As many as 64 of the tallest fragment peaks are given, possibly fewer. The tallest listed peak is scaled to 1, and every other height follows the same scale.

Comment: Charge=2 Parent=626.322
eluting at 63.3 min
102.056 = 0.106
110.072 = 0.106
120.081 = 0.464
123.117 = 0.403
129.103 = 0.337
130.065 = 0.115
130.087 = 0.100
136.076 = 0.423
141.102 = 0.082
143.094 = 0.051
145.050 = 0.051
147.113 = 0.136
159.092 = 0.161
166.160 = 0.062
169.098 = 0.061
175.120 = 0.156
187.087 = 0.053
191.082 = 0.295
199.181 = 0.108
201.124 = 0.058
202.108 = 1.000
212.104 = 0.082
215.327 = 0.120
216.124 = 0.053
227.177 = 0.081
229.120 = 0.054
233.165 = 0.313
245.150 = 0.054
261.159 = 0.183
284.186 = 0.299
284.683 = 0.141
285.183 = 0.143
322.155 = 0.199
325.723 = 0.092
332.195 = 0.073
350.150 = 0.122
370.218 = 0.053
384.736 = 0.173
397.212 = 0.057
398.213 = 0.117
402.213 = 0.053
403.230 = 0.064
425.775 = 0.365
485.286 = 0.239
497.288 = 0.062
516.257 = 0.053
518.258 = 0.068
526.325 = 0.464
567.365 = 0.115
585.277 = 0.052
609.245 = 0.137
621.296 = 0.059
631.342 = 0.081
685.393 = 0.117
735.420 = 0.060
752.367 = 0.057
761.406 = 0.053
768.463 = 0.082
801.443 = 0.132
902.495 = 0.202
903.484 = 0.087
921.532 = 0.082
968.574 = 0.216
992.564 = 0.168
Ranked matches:
* YWTGLLDAQGK [0.70]
* YWTGILDAQGK [0.25]
The I/L forms fit the peaks equally well.
Assignments (first sequence): y1-H2O+ = 129.103 | y1-NH3+ = 130.087 | imm Y = 136.076 | y1+ = 147.113 | imm W = 159.092 | a2+ = 322.155 | y3+ = 332.195 | b2+ = 350.150 | y4+ = 403.230 | y5+ = 518.258 | y6+ = 631.342 | y8+ = 801.443 | y9+ = 902.495

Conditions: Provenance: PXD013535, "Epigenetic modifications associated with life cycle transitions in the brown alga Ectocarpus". The biological material was derived from Ectocarpus siliculosus. Sample conditions: strain: Ec32; material: histones from isolated nuclei; extract: acid-extracted histones, SDS-PAGE gel band, protease digest. Protein digestion was performed with trypsin. Precursors were fragmented using HCD; instrument: Q Exactive HF-X.